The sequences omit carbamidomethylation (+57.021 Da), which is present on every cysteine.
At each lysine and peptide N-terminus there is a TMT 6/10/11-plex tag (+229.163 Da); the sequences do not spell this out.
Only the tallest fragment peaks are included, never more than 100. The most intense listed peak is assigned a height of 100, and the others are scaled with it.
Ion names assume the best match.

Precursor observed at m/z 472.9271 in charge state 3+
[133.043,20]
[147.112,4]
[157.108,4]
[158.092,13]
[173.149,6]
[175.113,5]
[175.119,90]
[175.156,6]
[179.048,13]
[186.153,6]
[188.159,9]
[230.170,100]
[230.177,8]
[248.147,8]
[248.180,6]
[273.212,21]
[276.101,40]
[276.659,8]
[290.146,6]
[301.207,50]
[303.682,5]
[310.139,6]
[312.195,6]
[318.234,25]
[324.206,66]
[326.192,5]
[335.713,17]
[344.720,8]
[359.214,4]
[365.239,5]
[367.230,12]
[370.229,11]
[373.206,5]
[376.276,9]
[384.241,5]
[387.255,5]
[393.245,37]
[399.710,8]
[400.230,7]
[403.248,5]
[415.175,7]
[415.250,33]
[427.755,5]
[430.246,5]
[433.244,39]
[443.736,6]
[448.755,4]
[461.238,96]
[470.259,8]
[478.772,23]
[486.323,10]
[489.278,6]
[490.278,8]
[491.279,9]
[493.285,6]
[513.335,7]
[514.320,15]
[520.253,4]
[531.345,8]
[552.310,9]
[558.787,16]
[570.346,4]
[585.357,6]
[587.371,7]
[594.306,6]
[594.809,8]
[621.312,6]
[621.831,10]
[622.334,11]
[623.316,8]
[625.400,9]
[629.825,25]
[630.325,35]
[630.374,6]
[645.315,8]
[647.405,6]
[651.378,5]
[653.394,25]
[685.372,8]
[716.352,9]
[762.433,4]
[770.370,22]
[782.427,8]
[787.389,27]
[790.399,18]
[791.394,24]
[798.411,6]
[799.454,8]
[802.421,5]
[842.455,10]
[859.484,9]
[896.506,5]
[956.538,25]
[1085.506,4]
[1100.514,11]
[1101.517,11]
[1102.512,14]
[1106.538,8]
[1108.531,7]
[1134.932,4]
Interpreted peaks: y1 +R at 175.119 | y2 +D at 290.146 | y3 +K at 647.405 | y3^2+ at 324.206 | y4 +D at 762.433 | y5 +P at 859.484 | y5^2+ at 430.246 | y6 +P at 956.538 | y6^2+ at 478.772 | y7^2+ +C at 558.787 | b1 +A at 301.207 | b2 +C at 461.238 | b5 +PPD at 770.370 | b7^2+ +KD at 621.831 | y1-H2O at 157.108 | y1-NH3 at 158.092 | y3-NH3 at 630.374 | y4-NH3^2+ at 373.206 | y5-NH3 at 842.455 | y6-NH3^2+ at 470.259 | a1 at 273.212 | a2 at 433.244 | internal PPD at 310.139 | internal PDK at 570.346 | internal PDKD at 685.372 | internal PPDKD at 782.427 | immonium C(cam) at 133.043 | cleaved tag at 230.170 | b7^2+ isotope at 622.334
Interpretation: ACPPDKDR - 99%
PTMs: only the fixed ones | Calculated monoisotopic mass: 1415.7597 Da | Precursor mass error: -0.1 ppm | Matched intensity: 48% | Protein's organism: Rattus norvegicus | Precursor neutral mass: 1415.759 Da

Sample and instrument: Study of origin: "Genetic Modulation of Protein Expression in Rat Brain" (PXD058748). Taxon: Rattus norvegicus. Experimental condition: material: whole brain. Protein cleavage by trypsin. The measurements used Orbitrap Fusion as the mass spectrometer and HCD for fragmentation.